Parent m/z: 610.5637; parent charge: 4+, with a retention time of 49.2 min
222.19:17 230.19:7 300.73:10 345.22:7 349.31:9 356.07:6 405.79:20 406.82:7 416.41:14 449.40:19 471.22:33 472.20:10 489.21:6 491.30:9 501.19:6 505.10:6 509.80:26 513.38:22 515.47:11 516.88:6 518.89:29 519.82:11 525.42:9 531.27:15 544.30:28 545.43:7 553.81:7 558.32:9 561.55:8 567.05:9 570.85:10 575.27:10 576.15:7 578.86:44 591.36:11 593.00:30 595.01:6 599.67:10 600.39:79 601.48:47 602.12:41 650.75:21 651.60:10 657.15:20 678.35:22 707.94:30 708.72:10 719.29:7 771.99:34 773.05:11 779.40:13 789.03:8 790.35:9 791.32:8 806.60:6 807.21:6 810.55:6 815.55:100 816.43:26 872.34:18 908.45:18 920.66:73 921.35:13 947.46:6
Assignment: K[+229.1629]LEPLSQDEDQHADLTQSR
Conf.: good, 95%
Close rivals: none
Calculated mass: 2438.2240 Da; Precursor error: +0.7 ppm; Protein: Deoxyhypusine synthase (DHPS, P49366); Position in protein: 73-91; Protein's organism: Homo sapiens
Fragment annotation:
222.19 17 unassigned
230.19 7 unassigned
300.73 10 b3^2+
345.22 7 unassigned
349.31 9 b4^2+
356.07 6 unassigned
405.79 20 b5^2+
406.82 7 unassigned
416.41 14 unassigned
449.40 19 b6^2+
471.22 33 b2
472.20 10 b2 13C
489.21 6 unassigned
491.30 9 y4
501.19 6 unassigned
505.10 6 unassigned
509.80 26 unassigned
513.38 22 b7^2+
515.47 11 unassigned
516.88 6 unassigned
518.89 29 unassigned
519.82 11 unassigned
525.42 9 unassigned
531.27 15 unassigned
544.30 28 unassigned
545.43 7 unassigned
553.81 7 unassigned
558.32 9 unassigned
561.55 8 unassigned
567.05 9 unassigned
570.85 10 b8^2+
575.27 10 unassigned
576.15 7 unassigned
578.86 44 unassigned
591.36 11 unassigned
593.00 30 unassigned
595.01 6 unassigned
599.67 10 unassigned
600.39 79 b3
601.48 47 unassigned
602.12 41 unassigned
650.75 21 y11^2+ or b15^3+
651.60 10 unassigned
657.15 20 y17^3+
678.35 22 unassigned
707.94 30 y12^2+
708.72 10 unassigned
719.29 7 y6
771.99 34 y13^2+
773.05 11 unassigned
779.40 13 unassigned
789.03 8 unassigned
790.35 9 y7
791.32 8 unassigned
806.60 6 unassigned
807.21 6 unassigned
810.55 6 b5
815.55 100 y14^2+
816.43 26 unassigned
872.34 18 y15^2+
908.45 18 unassigned
920.66 73 y16^2+
921.35 13 unassigned
947.46 6 unassigned

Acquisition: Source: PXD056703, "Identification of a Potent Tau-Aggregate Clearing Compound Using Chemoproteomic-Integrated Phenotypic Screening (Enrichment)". The sample analysed here came from Homo sapiens. Conditions of this sample: strain: SH-SY5Y; material: cell lysate; extract: streptavidin enrichment of probe-labelled proteins. Enzymatic digestion was performed using trypsin. Spectra were acquired by CID fragmentation; the instrument was Orbitrap Fusion Lumos. Fragment m/z values are accurate only to about 0.5.